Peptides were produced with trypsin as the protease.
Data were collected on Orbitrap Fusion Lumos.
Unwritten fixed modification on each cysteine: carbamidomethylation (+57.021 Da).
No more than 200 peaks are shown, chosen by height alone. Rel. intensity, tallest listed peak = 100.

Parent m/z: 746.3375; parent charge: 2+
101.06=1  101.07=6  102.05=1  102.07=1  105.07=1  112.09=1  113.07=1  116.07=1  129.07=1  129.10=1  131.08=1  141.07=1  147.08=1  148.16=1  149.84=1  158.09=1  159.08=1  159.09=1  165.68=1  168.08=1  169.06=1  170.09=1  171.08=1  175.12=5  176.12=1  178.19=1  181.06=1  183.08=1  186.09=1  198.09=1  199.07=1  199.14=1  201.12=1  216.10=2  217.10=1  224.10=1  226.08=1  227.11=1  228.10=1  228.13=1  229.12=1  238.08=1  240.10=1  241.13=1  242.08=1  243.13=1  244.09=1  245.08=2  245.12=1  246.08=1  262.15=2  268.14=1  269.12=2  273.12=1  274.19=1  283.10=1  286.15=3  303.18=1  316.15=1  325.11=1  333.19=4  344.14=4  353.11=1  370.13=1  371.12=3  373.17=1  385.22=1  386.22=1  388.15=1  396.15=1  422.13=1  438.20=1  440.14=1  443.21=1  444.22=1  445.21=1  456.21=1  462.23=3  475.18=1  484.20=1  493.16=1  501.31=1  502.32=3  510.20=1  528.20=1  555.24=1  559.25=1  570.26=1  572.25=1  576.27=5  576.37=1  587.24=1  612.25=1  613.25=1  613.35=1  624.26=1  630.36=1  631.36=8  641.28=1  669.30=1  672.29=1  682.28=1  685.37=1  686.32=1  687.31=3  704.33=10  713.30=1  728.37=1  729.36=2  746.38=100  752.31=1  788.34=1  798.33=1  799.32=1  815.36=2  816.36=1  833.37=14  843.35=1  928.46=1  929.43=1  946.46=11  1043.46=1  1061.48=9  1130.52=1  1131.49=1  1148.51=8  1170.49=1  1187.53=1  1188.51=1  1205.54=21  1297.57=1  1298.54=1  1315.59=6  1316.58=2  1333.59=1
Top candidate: ASQGSDLEQNEASR [0.99]
Calculated mass: 1490.6597 Da; Intensity explained: 45%; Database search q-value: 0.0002; Observed mass: 1490.660 Da; Order taken from the database: A1-S2
Interpreted peaks: 1205.54 -> y11, 833.37 -> y7, 946.46 -> y8, 704.33 -> y6, 1061.48 -> y9, 1148.51 -> y10, 101.07 -> imm(Q), 1315.59 -> y12-H2O, 175.12 -> y1, 576.27 -> y5, 333.19 -> y3, 687.31 -> y6-NH3, 462.23 -> y4, 262.15 -> y2, 216.10 -> internal SQ, 269.12 -> b3-H2O, 815.36 -> y7-H2O, 1187.53 -> y11-H2O, 159.08 -> b2, 131.08 -> a2, 158.09 -> y1-NH3, 1188.51 -> y11-NH3, 141.07 -> b2-H2O, 686.32 -> y6-H2O, 186.09 -> internal QG, 444.22 -> y4-H2O, 273.12 -> internal SQG, 198.09 -> internal SQ-H2O, 559.25 -> y5-NH3, 226.08 -> internal NE-H2O, 388.15 -> internal QGSD, 176.12 -> y1 M+1, 1131.49 -> y10-NH3, 245.12 -> y2-NH3, 244.09 -> internal NE, 528.20 -> b6-H2O, 929.43 -> y8-NH3, 1333.59 -> y12, 373.17 -> internal GSDL, 445.21 -> y4-NH3, 201.12 -> internal DL-CO, 112.09 -> imm(R-NH3), 788.34 -> b8, 229.12 -> internal DL, 243.13 -> internal LE, 217.10 -> internal SQ M+1, 102.07 -> imm(Q) M+1, 102.05 -> imm(E)